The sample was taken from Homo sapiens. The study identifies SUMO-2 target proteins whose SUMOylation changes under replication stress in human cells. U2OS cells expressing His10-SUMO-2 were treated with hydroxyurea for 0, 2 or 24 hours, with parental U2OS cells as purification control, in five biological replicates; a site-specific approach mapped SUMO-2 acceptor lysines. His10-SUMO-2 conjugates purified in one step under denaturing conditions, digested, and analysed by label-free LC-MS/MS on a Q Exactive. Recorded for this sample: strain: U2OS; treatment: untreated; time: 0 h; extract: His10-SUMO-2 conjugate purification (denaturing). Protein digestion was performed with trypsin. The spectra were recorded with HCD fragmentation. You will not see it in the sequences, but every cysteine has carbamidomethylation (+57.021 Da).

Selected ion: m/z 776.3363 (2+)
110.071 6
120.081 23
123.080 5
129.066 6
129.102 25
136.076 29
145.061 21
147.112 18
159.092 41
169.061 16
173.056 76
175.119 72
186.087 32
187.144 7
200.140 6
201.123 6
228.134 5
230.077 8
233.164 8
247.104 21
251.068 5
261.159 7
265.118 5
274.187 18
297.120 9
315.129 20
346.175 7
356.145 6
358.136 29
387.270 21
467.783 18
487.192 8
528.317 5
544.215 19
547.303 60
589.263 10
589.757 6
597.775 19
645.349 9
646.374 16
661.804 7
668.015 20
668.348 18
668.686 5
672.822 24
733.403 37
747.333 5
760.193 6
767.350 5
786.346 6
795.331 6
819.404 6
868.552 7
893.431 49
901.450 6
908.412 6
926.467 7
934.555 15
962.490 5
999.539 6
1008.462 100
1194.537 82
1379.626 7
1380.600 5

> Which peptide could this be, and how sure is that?
[Carbamyl]-EGQWDCSVCLVR - almost certain

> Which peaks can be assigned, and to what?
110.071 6 unassigned
120.081 23 unassigned
123.080 5 unassigned
129.066 6 unassigned
129.102 25 unassigned
136.076 29 unassigned
145.061 21 a1
147.112 18 unassigned
159.092 41 W immonium
169.061 16 unassigned
173.056 76 b1
175.119 72 y1
186.087 32 int(GQ)
187.144 7 unassigned
200.140 6 unassigned
201.123 6 unassigned
228.134 5 unassigned
230.077 8 b2
233.164 8 unassigned
247.104 21 unassigned
251.068 5 unassigned
261.159 7 unassigned
265.118 5 unassigned
274.187 18 y2
297.120 9 unassigned
315.129 20 unassigned
346.175 7 unassigned
356.145 6 unassigned
358.136 29 b3
387.270 21 y3
467.783 18 unassigned
487.192 8 int(GQWD)
528.317 5 unassigned
544.215 19 b4
547.303 60 y4
589.263 10 y9-NH3++
589.757 6 unassigned
597.775 19 y9++
645.349 9 unassigned
646.374 16 y5
661.804 7 y10++
668.015 20 unassigned
668.348 18 unassigned
668.686 5 unassigned
672.822 24 unassigned
733.403 37 y6
747.333 5 unassigned
760.193 6 unassigned
767.350 5 unassigned
786.346 6 unassigned
795.331 6 unassigned
819.404 6 unassigned
868.552 7 unassigned
893.431 49 y7
901.450 6 unassigned
908.412 6 unassigned
926.467 7 unassigned
934.555 15 unassigned
962.490 5 unassigned
999.539 6 unassigned
1008.462 100 y8
1194.537 82 y9
1379.626 7 y11
1380.600 5 unassigned

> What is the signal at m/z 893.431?
The signal at m/z 893.431 is annotated y7: the last 7 residues (CSVCLVR), charge 1+.

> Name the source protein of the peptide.
E3 SUMO-protein ligase RanBP2 (RANBP2, P49792), residues 1607 to 1618.